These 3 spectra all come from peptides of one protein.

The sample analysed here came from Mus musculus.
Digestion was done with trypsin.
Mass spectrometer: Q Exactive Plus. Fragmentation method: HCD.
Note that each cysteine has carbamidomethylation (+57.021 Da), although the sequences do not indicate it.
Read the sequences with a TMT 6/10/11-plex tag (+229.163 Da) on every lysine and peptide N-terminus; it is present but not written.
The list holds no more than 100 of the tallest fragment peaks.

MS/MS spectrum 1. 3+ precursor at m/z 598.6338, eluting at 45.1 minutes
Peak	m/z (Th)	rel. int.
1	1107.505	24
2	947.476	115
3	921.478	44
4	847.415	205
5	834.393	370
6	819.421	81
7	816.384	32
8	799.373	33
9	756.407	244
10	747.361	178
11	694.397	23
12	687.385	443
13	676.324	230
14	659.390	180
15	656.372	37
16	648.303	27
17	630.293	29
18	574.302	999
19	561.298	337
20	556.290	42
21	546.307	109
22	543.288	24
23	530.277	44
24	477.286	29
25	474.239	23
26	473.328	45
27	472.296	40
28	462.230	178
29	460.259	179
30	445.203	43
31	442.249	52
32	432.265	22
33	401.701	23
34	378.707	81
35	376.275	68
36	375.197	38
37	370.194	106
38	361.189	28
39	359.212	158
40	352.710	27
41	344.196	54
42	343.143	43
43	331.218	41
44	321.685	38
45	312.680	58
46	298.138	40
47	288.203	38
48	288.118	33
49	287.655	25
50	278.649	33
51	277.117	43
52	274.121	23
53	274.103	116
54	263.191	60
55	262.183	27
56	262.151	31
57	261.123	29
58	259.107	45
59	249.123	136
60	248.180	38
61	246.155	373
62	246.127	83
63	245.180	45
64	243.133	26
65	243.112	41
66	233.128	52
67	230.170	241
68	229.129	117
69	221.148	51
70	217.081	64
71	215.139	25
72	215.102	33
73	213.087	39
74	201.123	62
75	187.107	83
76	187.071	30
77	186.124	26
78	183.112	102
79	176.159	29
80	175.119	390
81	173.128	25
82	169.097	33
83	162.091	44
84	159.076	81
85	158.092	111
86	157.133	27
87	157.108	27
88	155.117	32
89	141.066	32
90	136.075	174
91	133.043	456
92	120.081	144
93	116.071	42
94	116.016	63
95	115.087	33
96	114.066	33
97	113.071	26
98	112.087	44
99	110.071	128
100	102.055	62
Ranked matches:
1. ETNLCLSADVSEAR (secure, 99%)
Fragment assignments: 175.119 y1, 246.155 y2, 375.197 y3, 462.230 y4, 561.298 y5, 676.324 y6, 747.361 y7, 834.393 y8, 947.476 y9, 474.239 y9^2+, 1107.505 y10, 359.212 b1, 460.259 b2, 574.302 b3, 687.385 b4, 847.415 b5, 157.108 y1-18, 158.092 y1-17, 229.129 y2-17, 445.203 y4-17, 543.288 y5-18, 816.384 y8-18, 442.249 b2-18, 556.290 b3-18, 331.218 a1, 432.265 a2, 546.307 a3, 659.390 a4, 819.421 a5, 141.066 internal SA-18, 159.076 internal SA, 169.097 internal VS-18, 173.128 internal LS-28, 183.112 internal LS-18, 187.071 internal AD, 187.107 internal VS, 201.123 internal LS, 215.102 internal DV, 217.081 internal SE, 246.127 internal LC-28, 274.103 internal SAD, 274.121 internal LC, 288.118 internal SEA, 102.055 E immonium, 112.087 R-17 immonium, 133.043 C(cam) immonium, 230.170 cleaved tag

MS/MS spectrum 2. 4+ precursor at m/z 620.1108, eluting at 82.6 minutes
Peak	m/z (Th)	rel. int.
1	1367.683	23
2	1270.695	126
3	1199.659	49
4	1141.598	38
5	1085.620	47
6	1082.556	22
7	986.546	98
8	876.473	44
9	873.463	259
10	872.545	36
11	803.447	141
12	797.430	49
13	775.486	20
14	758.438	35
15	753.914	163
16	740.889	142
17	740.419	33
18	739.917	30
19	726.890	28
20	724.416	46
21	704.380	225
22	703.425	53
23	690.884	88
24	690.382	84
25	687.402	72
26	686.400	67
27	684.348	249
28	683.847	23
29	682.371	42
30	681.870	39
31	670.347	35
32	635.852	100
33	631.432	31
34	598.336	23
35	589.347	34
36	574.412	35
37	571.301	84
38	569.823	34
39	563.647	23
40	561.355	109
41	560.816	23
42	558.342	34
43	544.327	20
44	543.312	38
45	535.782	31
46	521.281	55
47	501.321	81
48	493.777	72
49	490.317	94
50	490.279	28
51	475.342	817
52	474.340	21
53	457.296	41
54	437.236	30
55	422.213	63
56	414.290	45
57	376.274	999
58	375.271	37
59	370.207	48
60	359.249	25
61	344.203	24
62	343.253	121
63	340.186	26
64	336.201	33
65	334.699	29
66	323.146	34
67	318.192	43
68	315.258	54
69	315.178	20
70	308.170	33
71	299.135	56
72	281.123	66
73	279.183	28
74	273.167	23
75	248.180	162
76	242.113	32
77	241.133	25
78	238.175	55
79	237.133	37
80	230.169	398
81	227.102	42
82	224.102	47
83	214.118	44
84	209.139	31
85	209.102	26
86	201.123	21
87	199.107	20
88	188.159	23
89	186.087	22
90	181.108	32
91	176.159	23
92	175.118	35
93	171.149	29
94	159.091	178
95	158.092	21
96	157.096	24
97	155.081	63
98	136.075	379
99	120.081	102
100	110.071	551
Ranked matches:
1. IASWADIVNAHVVPGSGVVK (secure, 99%)
Fragment assignments: 376.274 y1, 475.342 y2, 238.175 y2^2+, 574.412 y3, 631.432 y4, 775.486 y6, 872.545 y7, 343.253 b1, 414.290 b2, 501.321 b3, 687.402 b4, 758.438 b5, 873.463 b6, 986.546 b7, 1085.620 b8, 1199.659 b9, 1270.695 b10, 704.380 b11^2+, 753.914 b12^2+, 803.447 b13^2+, 359.249 y1-17, 315.258 a1, 155.081 internal PG, 157.096 internal GV, 158.092 internal NA-28, 181.108 internal AH-28, 186.087 internal NA, 209.102 internal AH, 209.139 internal HV-28, 214.118 internal VN, 224.102 internal PGS-18, 237.133 internal HV, 242.113 internal PGS, 299.135 internal PGSG, 308.170 internal AHV, 323.146 internal NAH, 336.201 internal HVV, 422.213 internal VNAH, 110.071 H immonium, 159.091 W immonium, 230.169 cleaved tag

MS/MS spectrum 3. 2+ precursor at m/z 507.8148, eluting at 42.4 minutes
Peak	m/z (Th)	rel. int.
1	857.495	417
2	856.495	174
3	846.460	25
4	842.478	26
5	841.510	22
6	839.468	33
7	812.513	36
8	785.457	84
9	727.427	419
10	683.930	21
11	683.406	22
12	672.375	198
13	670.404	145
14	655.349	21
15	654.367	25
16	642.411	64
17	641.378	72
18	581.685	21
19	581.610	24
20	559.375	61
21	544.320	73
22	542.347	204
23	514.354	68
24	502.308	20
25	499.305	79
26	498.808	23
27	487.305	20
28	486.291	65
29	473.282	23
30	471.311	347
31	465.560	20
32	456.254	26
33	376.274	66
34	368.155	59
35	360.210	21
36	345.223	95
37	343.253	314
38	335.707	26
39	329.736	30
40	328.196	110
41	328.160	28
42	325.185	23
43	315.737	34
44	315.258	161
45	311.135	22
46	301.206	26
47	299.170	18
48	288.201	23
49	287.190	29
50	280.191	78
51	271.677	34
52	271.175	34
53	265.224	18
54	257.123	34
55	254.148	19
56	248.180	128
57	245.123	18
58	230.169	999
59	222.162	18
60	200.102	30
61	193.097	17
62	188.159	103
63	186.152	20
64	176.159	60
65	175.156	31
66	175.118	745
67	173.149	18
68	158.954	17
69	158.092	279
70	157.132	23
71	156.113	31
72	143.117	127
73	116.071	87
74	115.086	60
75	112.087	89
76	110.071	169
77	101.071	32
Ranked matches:
1. LQAQGIR (secure, 99%)
Fragment assignments: 175.118 y1, 288.201 y2, 345.223 y3, 473.282 y4, 544.320 y5, 672.375 y6, 343.253 b1, 471.311 b2, 542.347 b3, 670.404 b4, 727.427 b5, 158.092 y1-17, 271.175 y2-17, 328.196 y3-17, 456.254 y4-17, 655.349 y6-17, 315.258 a1, 514.354 a3, 642.411 a4, 498.808 precursor-18^2+, 499.305 precursor-17^2+, 200.102 internal QA, 257.123 internal AQG, 299.170 internal QGI, 328.160 internal QAQ, 101.071 Q immonium, 112.087 R-17 immonium, 230.169 cleaved tag

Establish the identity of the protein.
Uridine 5'-monophosphate synthase (Umps, P13439).

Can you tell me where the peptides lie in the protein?
LQAQGIR (163-169), ETNLCLSADVSEAR (251-264), IASWADIVNAHVVPGSGVVK (333-352).

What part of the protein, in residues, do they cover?
covered=41; length=481 residues; coverage=9%